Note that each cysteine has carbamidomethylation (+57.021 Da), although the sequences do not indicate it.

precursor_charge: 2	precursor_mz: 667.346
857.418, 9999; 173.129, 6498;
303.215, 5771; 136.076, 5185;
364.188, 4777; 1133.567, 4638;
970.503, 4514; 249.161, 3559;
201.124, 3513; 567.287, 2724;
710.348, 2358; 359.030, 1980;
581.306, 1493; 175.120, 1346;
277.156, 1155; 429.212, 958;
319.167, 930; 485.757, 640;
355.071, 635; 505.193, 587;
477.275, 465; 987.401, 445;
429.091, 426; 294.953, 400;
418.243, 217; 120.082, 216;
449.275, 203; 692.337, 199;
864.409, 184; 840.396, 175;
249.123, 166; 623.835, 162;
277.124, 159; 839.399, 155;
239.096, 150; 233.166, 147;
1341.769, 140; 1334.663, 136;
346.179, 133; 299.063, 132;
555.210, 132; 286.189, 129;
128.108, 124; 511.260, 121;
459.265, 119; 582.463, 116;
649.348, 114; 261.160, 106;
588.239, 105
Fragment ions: 175.120 -> y1+, 303.215 -> y2+, 418.243 -> y3+, 581.306 -> y4+, 710.348 -> y5+, 857.418 -> y6+, 429.212 -> y6++, 970.503 -> y7+, 485.757 -> y7++, 1133.567 -> y8+, 567.287 -> y8++, 623.835 -> y9++, 201.124 -> b2+, 364.188 -> b3+, 477.275 -> b4+, 286.189 -> y2-NH3+, 692.337 -> y5-H2O+, 840.396 -> y6-NH3+, 346.179 -> b3-H2O+, 459.265 -> b4-H2O+, 173.129 -> a2+, 449.275 -> a4+, 233.166 -> IF-CO internal, 249.161 -> IY-CO internal, 261.160 -> IF internal, 277.156 -> IY internal, 555.210 -> FEYD internal, 120.082 -> imm F, 136.076 -> imm Y
Suggested sequence: SIYIFEYDKR (0.99)
Monoisotopic mass: 1332.6714 Da | Bond coverage: 9 of 9 | Source protein: EEF1A lysine methyltransferase 1 (EEF1AKMT1, Q8WVE0) | Position in protein: 98-107 | Taxon: Homo sapiens | Neutral mass: 1332.677 Da | Order not fixed by the main ion series: none

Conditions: The sample originates from Homo sapiens. How were the ions fragmented? By HCD.